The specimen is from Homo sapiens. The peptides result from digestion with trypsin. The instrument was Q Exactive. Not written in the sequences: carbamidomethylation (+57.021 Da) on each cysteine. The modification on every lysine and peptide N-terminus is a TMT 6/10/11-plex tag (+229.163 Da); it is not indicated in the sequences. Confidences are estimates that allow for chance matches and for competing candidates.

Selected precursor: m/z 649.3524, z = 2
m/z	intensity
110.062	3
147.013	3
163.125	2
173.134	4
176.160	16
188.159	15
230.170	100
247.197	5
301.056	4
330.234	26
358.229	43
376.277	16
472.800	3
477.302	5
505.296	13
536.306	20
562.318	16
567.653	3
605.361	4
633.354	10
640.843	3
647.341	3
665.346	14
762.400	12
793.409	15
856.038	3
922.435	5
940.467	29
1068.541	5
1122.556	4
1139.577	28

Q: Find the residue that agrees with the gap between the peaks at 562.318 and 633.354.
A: It works out to 71.036, which fits alanine (A) (residue mass 71.037).

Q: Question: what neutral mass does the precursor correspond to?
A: From (m/z − 1.00728) × 2 we get 1296.690 Da.

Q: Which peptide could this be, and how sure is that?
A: QFGAECK
ID confidence: 99%
Also possible: none in contention

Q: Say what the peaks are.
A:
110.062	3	unassigned
147.013	3	unassigned
163.125	2	unassigned
173.134	4	unassigned
176.160	16	unassigned
188.159	15	unassigned
230.170	100	tag ion
247.197	5	unassigned
301.056	4	unassigned
330.234	26	a1
358.229	43	b1
376.277	16	y1
472.800	3	unassigned
477.302	5	a2
505.296	13	b2
536.306	20	y2
562.318	16	b3
567.653	3	unassigned
605.361	4	a4
633.354	10	b4
640.843	3	parent-NH3²⁺
647.341	3	y3-H2O
665.346	14	y3
762.400	12	b5
793.409	15	y5
856.038	3	unassigned
922.435	5	b6
940.467	29	y6
1068.541	5	unassigned
1122.556	4	unassigned
1139.577	28	unassigned

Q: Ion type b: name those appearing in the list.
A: b1, b2, b3, b4, b5 and b6.

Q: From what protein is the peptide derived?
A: Pleiotrophin (PTN, P21246), residues 94 to 100.

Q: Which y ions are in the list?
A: y1, y2, y3, y5 and y6.

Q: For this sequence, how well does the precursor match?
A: Calculated m/z 649.3524 implies an error of 0.0 ppm.